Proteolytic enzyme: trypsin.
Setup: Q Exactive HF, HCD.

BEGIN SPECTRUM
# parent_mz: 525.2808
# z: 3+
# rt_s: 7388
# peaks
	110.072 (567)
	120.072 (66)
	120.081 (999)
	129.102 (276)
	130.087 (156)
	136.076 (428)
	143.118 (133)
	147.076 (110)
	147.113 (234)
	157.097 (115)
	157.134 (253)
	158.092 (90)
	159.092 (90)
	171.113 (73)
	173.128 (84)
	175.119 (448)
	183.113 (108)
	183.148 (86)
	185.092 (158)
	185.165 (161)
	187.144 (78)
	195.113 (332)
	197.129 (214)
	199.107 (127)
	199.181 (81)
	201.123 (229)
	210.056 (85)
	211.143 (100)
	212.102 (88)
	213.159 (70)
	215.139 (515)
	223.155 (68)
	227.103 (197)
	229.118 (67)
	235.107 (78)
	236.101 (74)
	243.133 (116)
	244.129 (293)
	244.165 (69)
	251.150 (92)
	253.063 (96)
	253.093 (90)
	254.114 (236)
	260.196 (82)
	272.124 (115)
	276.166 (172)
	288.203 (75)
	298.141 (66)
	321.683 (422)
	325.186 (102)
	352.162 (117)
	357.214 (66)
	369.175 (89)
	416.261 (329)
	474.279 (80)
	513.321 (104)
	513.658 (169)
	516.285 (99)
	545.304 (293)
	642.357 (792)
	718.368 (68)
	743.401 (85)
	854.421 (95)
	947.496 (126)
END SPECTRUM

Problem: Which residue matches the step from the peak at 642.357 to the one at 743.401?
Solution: Taking the difference yields 101.044, in agreement with threonine (T), residue mass 101.048.

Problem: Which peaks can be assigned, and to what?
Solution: 175.12 [y1] | 416.26 [y4] | 545.30 [y5] | 642.36 [y6] | 321.68 [y6^2] | 743.40 [y7] | 947.50 [y9] | 243.13 [b2] | 158.09 [y1-17] | 215.14 [a2] | 254.11 [int. PSS-18] | 272.12 [int. PSS] | 298.14 [int. PEA] | 369.18 [int. PEAA] | 120.08 [F immonium]

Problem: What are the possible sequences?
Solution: {"ELPSSIGFTPEAAVR": "99%"}

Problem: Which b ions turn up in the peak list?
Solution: b2.

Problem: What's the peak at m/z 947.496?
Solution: The peak at m/z 947.496 is y9: the last 9 residues (GFTPEAAVR), charge 1+.

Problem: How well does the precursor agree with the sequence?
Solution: The expected m/z is 525.2789, making the error +3.7 ppm.